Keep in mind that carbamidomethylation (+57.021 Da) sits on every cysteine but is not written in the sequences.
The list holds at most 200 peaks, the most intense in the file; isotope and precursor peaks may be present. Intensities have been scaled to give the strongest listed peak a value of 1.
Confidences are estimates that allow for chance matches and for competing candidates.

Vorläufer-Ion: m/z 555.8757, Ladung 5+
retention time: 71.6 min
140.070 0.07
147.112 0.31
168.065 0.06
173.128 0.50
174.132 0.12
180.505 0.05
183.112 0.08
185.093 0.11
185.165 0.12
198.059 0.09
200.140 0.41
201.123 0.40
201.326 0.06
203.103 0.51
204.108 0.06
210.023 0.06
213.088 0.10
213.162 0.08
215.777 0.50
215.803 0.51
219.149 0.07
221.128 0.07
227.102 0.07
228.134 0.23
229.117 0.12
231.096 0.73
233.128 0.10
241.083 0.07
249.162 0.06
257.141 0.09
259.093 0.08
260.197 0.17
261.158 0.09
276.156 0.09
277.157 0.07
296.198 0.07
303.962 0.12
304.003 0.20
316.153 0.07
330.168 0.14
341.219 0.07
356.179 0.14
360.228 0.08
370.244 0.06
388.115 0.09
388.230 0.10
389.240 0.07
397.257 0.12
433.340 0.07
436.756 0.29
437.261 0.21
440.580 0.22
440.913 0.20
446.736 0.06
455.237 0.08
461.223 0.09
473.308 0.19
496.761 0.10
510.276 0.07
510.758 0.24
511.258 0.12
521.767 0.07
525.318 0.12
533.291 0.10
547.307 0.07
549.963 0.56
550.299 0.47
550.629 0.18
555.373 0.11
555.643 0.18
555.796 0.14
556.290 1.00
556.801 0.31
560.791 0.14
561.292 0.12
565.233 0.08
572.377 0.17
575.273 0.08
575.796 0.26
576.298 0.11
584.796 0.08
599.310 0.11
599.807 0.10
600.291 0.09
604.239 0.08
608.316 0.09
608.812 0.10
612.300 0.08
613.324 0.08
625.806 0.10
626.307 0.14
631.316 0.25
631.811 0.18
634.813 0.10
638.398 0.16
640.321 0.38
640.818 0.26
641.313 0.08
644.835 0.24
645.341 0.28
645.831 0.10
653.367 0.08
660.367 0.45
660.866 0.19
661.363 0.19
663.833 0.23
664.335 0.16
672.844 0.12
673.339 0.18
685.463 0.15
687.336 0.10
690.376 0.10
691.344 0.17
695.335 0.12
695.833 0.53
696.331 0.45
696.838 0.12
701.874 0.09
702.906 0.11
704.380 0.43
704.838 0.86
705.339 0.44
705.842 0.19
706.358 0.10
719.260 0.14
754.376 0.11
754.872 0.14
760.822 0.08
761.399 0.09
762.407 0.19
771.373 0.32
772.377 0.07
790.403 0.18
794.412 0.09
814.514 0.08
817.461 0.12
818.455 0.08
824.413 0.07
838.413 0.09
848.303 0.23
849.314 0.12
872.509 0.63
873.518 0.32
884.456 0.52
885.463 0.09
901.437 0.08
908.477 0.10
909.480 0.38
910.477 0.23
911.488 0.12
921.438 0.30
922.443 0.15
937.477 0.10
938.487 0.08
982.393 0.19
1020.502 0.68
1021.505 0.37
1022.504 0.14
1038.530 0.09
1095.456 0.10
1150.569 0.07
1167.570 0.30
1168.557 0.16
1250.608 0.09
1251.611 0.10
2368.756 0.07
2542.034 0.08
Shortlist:
* TEVVEHPEVFTVEEM[+15.9949]MPHIQHLK	uncertain, 55%
* TEVVEHPEVFTVEEMM[+15.9949]PHIQHLK	uncertain, 45%
Positional isomers that this scan does not fully resolve.
Protein: Prolyl-tRNA synthetase associated domain-containing protein 1 (PRORSD1, A1A4Q2)
Position in protein: 21-43
Organism: Bos taurus
Observed mass: 2774.342 Da
Interpreted peaks for the first candidate:
147.112  y1+
203.103  a2+
204.108  a2+ isotope
213.088  b2-H2O+
231.096  b2+
260.197  y2+
330.168  b3+
388.230  y6++
397.257  y3+
436.756  y7++
437.261  y7++ isotope
461.223  b8++
510.758  b9++
511.258  b9++ isotope
525.318  y4+
575.273  b10-H2O++
575.796  y9++
576.298  y9++ isotope
608.316  y10-CH4SO++
608.812  y10-CH4SO++ isotope
613.324  PHIQH internal
625.806  b11-H2O++
626.307  b11-H2O++ isotope
631.316  y10-H2O++
634.813  b11++
638.398  y5+
640.321  y10++
640.818  y10++ isotope
672.844  y11-CH4SO++
695.335  b6+
695.833  y11-H2O++
696.331  y11-H2O++ isotope
696.838  y11-H2O++ 2nd isotope
704.838  y11++
705.339  y11++ isotope
705.842  y11++ 2nd isotope
754.376  y12++
754.872  y12++ isotope
872.509  y7+
873.518  y7+ isotope
921.438  b8+
922.443  b8+ isotope
1020.502  b9+
1021.505  b9+ isotope
1022.504  b9+ 2nd isotope
1150.569  y9+
1167.570  b10+
1250.608  b11-H2O+
1251.611  b11-H2O+ isotope

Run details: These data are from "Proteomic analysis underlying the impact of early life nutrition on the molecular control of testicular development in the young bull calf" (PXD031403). The specimen is from Bos taurus. Recorded for this sample: material: testes parenchyma. The peptides result from digestion with trypsin. Acquisition details: instrument Q Exactive, fragmentation HCD.